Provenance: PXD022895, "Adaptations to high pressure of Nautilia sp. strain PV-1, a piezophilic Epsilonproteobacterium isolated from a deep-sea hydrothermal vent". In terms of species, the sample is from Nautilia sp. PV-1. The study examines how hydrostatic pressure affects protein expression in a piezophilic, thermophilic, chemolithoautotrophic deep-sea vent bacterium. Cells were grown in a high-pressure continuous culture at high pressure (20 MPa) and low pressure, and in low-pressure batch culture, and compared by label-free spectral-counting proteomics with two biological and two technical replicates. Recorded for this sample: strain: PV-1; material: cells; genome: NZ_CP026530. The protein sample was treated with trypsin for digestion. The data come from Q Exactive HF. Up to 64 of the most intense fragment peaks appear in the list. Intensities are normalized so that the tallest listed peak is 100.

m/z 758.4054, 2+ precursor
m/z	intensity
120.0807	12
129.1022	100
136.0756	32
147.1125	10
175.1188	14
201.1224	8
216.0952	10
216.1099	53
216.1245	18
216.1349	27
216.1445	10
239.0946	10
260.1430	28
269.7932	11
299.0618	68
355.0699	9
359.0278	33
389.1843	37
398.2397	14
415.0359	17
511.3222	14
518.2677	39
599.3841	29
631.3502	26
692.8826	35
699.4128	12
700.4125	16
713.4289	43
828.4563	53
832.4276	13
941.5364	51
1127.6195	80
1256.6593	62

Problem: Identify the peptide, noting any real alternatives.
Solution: MKEWLDNPTLLR (almost certain, 99%)

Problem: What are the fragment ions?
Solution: 175.1188 is y1, 260.1430 is b2, 389.1843 is b3, 599.3841 is y5, 692.8826 is y11²⁺, 713.4289 is y6, 828.4563 is y7, 941.5364 is y8, 1127.6195 is y9, 1256.6593 is y10

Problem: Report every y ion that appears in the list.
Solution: y1, y5, y6, y7, y8, y9, y10 and y11.

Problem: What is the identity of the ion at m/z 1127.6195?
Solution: m/z 1127.6195 = y9; the last 9 residues (WLDNPTLLR), charge 1+.

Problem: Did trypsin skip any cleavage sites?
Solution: The enzyme failed to cut after K2, giving a count of 1.